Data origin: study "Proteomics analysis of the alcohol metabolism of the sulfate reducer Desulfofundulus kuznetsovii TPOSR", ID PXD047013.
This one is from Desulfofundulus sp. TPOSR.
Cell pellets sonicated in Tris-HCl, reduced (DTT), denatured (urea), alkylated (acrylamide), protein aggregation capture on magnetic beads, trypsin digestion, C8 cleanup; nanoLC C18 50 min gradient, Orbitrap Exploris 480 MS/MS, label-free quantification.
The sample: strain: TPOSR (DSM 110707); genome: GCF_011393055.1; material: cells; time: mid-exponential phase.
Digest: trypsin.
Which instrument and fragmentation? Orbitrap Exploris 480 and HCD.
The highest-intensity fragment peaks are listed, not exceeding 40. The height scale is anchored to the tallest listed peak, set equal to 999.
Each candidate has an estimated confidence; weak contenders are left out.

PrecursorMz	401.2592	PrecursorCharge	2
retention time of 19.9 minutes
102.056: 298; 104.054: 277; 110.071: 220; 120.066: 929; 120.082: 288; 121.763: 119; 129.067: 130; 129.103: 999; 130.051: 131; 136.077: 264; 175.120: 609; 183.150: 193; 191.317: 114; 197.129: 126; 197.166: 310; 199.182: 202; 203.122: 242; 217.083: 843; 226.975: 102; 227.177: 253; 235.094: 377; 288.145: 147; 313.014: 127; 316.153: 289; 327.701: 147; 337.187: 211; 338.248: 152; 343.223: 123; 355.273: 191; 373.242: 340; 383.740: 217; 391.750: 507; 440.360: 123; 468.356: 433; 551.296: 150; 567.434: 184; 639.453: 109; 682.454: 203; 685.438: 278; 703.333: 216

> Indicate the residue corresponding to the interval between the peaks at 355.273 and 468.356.
The distance between the peaks is 113.083, which fits the residue mass of leucine or isoleucine (L/I), 113.084.

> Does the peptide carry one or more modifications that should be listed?
No, there is none to report.

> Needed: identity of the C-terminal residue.
That is threonine (T).

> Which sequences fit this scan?
- KIIIVDT [0.95]

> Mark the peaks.
102.056 -> y1-H2O; 120.066 -> y1; 217.083 -> y2-H2O; 235.094 -> y2; 316.153 -> y3-H2O; 338.248 -> b3-NH3; 355.273 -> b3; 440.360 -> a4; 468.356 -> b4; 567.434 -> b5; 682.454 -> b6

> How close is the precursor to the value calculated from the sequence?
The mass error is +3.9 ppm, as the calculated m/z is 401.2577.

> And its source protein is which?
Homocitrate synthase (nifV, A0A6N7IQ17, Desulfofundulus thermobenzoicus), residues 12 to 18; it is shared, with other genes numbering 1.